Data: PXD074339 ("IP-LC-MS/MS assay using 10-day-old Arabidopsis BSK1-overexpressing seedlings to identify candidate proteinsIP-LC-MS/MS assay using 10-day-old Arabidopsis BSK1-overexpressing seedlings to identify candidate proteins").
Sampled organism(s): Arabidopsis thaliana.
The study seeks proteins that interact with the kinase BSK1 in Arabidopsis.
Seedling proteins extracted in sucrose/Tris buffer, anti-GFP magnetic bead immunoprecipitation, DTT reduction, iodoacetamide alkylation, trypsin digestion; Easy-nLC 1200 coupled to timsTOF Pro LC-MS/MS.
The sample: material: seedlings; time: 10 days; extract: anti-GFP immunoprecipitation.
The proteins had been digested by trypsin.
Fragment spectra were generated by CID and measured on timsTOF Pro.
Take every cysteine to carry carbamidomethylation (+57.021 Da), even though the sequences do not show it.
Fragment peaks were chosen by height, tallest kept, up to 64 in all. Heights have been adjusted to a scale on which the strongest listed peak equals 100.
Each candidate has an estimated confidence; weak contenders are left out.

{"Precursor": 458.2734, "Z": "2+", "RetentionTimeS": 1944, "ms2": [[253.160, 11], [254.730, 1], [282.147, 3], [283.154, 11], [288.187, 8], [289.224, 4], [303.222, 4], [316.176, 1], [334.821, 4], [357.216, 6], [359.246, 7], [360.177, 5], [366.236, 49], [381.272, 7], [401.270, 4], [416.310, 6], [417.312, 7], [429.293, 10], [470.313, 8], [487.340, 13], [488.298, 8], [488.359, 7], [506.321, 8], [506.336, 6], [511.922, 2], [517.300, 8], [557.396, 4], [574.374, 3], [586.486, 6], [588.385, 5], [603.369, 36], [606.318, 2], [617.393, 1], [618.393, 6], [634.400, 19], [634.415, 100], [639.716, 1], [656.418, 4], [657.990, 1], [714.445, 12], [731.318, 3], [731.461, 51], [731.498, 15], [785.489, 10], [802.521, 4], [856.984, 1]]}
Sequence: [Acetyl]-AAPFALRK
How sure: fairly high
Mods: acetylation on the N-terminus
Precursor mass error: -1.7 ppm
Bonds covered: 4 of 7
Protein match: NADH dehydrogenase [ubiquinone] 1 alpha subcomplex subunit 6 (At3g12260, Q9LHI0)
Protein positions: 2-9
Organism: Arabidopsis thaliana
Neutral mass: 914.532 Da
Order taken from the database: A1-A2, A5-L6, R7-K8
Matched peaks: 282.15 (b_3), 303.22 (y_2), 366.24 (y_6 2+), 470.31 (y_4-NH3), 487.34 (y_4), 634.40 (y_5), 714.45 (y_6-NH3), 731.46 (y_6)